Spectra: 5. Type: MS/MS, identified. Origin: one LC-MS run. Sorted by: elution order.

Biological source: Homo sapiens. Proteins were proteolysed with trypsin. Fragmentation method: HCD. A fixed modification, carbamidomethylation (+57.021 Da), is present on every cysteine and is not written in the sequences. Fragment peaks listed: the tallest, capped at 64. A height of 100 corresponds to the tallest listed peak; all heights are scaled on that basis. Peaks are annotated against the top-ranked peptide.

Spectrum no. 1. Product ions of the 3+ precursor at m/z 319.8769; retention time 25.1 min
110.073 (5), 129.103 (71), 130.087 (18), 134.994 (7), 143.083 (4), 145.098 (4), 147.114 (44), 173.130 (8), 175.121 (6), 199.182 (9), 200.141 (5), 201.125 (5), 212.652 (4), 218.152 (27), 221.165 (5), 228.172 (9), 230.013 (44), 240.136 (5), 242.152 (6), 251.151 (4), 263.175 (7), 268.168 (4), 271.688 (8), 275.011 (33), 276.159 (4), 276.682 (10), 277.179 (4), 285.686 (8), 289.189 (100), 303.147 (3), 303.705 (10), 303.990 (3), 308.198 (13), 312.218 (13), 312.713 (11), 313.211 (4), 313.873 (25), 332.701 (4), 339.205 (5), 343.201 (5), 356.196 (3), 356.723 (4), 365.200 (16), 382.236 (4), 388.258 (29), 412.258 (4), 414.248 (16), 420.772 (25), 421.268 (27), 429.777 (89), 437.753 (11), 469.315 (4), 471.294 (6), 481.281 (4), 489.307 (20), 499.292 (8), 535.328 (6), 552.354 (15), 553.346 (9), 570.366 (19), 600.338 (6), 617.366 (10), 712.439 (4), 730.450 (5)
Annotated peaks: y1+ 147.114, y2+ 218.152, y3+ 289.189, y3++ 145.098, y4+ 388.258, y5+ 489.307, y6+ 617.366, y7+ 730.450, y8++ 429.777, b2+ 228.172, b4+ 469.315, b5+ 570.366, b5++ 285.686, y1-H2O+ 129.103, y1-NH3+ 130.087, y2-H2O+ 200.141, y2-NH3+ 201.125, y5-H2O+ 471.294, y6-NH3+ 600.338, y7-H2O+ 712.439, y7-H2O++ 356.723, y8-H2O++ 420.772, y8-NH3++ 421.268, b5-H2O+ 552.354, b5-H2O++ 276.682, precursor-H2O+++ 313.873, int AA 143.083, int IQ 242.152, int IQT 343.201
Top candidate: VKIQTVAAK [very high]
Precursor neutral mass: 956.609 Da

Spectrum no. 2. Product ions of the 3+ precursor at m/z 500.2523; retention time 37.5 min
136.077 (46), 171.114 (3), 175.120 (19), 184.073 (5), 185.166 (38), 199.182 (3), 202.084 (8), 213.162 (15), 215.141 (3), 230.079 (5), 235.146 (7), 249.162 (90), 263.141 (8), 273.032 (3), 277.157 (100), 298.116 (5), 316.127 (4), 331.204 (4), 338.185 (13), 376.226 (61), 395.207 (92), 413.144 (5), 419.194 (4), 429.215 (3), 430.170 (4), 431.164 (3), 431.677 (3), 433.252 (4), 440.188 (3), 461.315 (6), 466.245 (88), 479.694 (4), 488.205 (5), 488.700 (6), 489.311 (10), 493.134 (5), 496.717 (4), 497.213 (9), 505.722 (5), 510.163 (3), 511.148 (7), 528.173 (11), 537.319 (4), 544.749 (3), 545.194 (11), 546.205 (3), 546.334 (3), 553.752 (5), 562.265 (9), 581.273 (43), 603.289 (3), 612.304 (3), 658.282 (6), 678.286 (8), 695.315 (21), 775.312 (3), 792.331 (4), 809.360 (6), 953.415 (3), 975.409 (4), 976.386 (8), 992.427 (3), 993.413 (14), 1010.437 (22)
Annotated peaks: y1+ 175.120, y2+ 338.185, y3+ 395.207, y4+ 466.245, y5+ 581.273, y6+ 695.315, y7+ 809.360, y9+ 953.415, y10+ 1010.437, y10++ 505.722, y11++ 562.265, b2+ 277.157, b3+ 376.226, b4+ 489.311, b5+ 546.334, y6-NH3+ 678.286, y7-NH3+ 792.331, y8-NH3++ 440.188, y10-H2O+ 992.427, y10-NH3+ 993.413, y10-H2O++ 496.717, y10-NH3++ 497.213, y11-NH3++ 553.752, y12-NH3++ 603.289, a2+ 249.162, a4+ 461.315, int IG 171.114, int SN-H2O 184.073, int VI-CO 185.166, int SN 202.084, int VI 213.162, int ND 230.079, int YV-CO 235.146, int YV 263.141, int SNN-H2O 298.116, int SNN 316.127, imm(Y) 136.077
Top candidate: LYVIGGSNNDAGYR [very high]
Precursor neutral mass: 1497.735 Da

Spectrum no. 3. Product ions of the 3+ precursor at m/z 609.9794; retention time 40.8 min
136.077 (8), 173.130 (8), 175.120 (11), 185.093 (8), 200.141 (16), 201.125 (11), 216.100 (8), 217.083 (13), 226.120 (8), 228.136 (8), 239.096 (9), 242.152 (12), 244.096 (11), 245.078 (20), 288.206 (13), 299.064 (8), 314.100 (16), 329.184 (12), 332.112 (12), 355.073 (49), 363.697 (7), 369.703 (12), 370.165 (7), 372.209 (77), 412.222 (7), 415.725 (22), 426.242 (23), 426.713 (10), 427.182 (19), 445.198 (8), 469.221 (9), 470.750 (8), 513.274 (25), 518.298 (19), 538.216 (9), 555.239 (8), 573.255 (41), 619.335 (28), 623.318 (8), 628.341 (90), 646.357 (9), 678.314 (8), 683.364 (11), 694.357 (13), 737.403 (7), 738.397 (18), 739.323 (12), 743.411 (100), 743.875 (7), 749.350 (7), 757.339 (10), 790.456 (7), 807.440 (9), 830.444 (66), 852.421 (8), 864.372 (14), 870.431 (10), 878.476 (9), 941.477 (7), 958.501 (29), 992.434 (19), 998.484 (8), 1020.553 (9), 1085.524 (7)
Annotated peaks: y1+ 175.120, y2+ 288.206, y4+ 518.298, y5+ 646.357, y6+ 743.411, y6++ 372.209, y7+ 830.444, y7++ 415.725, y8+ 958.501, y11++ 628.341, b2+ 245.078, b3+ 332.112, b4+ 445.198, b5+ 573.255, b7+ 757.339, b8+ 870.431, b9+ 998.484, b10+ 1085.524, y6-NH3++ 363.697, y8-NH3+ 941.477, y8-H2O++ 470.750, y11-H2O++ 619.335, y12-H2O++ 683.364, b3-H2O+ 314.100, b4-H2O+ 427.182, b8-H2O+ 852.421, a2+ 217.083, int SL-CO 173.130, int PS 185.093, int SL 201.125, int QS 216.100, int QP 226.120, int LQ 242.152, int SLQ 329.184, int PSLQS 513.274
Top candidate: N[+0.9840]ESLQPSLQSPQTELR [very high]
Precursor neutral mass: 1826.916 Da

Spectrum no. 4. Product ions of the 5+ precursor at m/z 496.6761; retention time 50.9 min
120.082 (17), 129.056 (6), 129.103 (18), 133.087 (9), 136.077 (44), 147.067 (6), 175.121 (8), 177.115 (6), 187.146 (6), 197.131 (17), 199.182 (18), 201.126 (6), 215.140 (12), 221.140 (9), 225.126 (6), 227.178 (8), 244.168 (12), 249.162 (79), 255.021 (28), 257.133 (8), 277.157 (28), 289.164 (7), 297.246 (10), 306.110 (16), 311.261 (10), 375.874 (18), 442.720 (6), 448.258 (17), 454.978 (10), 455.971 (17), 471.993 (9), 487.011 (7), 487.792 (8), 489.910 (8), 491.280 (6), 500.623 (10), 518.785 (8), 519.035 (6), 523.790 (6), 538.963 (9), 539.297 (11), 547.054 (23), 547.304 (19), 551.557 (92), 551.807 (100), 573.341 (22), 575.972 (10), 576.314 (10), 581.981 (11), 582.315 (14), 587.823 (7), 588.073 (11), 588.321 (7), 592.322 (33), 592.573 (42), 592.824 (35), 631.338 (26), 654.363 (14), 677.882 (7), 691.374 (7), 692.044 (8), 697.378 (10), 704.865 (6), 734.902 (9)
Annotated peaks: y1+ 175.121, y2+ 289.164, y4++ 257.133, y7++ 442.720, y9+++ 375.874, y12++ 734.902, y16+++ 654.363, y17+++ 697.378, b2+ 277.157, b11++ 677.882, a2+ 249.162, imm(Y) 136.077
Top candidate: LYLENKIHTLELKLEESHNR [high]
Precursor neutral mass: 2478.344 Da

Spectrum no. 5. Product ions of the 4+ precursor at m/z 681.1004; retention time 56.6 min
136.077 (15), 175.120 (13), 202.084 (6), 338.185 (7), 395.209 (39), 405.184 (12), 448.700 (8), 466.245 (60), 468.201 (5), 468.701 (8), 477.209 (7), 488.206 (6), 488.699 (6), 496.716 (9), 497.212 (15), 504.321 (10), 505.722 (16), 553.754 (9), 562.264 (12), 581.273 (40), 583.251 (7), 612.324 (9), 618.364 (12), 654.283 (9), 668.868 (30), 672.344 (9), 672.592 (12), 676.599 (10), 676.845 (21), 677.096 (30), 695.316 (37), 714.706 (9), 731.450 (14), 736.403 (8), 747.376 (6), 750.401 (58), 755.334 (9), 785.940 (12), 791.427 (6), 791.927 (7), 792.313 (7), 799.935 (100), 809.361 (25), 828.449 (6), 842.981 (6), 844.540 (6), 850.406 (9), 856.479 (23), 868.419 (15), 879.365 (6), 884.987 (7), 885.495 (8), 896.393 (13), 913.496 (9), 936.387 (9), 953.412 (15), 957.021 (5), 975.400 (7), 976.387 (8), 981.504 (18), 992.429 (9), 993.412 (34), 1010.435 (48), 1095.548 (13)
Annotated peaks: y1+ 175.120, y2+ 338.185, y3+ 395.209, y4+ 466.245, y5+ 581.273, y6+ 695.316, y7+ 809.361, y7++ 405.184, y8+ 896.393, y8++ 448.700, y9+ 953.412, y9++ 477.209, y10+ 1010.435, y10++ 505.722, y11++ 562.264, b5+ 583.251, b6+ 654.283, b7+ 755.334, b8+ 868.419, b9+ 981.504, b10+ 1095.548, b11++ 612.324, b12++ 668.868, b13++ 750.401, b14++ 799.935, b15++ 856.479, b16++ 884.987, b17++ 913.496, b18++ 957.021, y8-NH3+ 879.365, y9-NH3+ 936.387, y9-H2O++ 468.201, y9-NH3++ 468.701, y10-H2O+ 992.429, y10-NH3+ 993.412, y10-H2O++ 496.716, y10-NH3++ 497.212, y11-NH3++ 553.754, b8-H2O+ 850.406, b14-NH3++ 791.427, precursor-H2O++++ 676.599, precursor-NH3++++ 676.845, int SN 202.084, int KLYV 504.321, imm(Y) 136.077, precursor-NH3++++ 13C 677.096, b14-NH3++ 13C 791.927, b16++ 13C 885.495
Top candidate: AWHGMATLLNKLYVIGGSNNDAGYR [very high]
Precursor neutral mass: 2720.372 Da